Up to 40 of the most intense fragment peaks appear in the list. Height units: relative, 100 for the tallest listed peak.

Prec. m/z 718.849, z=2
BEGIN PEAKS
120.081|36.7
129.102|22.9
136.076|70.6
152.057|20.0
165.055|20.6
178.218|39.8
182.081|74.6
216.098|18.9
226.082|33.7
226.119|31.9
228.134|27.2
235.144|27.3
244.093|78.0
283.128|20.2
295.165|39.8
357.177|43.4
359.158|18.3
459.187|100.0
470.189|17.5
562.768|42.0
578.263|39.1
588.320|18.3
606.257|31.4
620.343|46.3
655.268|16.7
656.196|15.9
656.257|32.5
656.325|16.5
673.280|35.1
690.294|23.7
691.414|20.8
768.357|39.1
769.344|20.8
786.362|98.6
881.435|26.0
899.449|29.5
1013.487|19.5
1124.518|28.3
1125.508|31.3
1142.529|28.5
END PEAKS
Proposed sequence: QTEQADLINELY
Certainty: secure
PTMs: none; Calculated mass: 1435.6831 Da; Backbone bonds with an ion: 7 of 11; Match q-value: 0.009; Source protein: Ubiquitin carboxyl-terminal hydrolase 47 (USP47, Q96K76); Organism: Homo sapiens; Residues the ladder does not order: Q1-E3, Q4-D6
What each peak is: 136.076 Y immonium, 182.081 y1, 216.098 NE-CO internal, 226.082 NE-H2O internal, 228.134 IN internal, 244.093 NE internal, 295.165 y2, 357.177 INE internal, 359.158 b3, 470.189 b4-NH3, 655.268 b6-H2O, 656.257 b6-NH3, 673.280 b6, 768.357 b7-H2O, 769.344 b7-NH3, 786.362 b7, 881.435 b8-H2O, 899.449 b8, 1013.487 b9, 1124.518 b10-H2O, 1125.508 b10-NH3, 1142.529 b10

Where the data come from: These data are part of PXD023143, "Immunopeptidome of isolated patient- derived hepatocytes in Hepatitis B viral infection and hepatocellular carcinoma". The sample was obtained from Homo sapiens. Experimental condition: extract: HLA-I bound peptides (immunoprecipitation). Take into account that no protease digestion was applied to these peptides. Spectra from Orbitrap Fusion Lumos, fragmentation method HCD.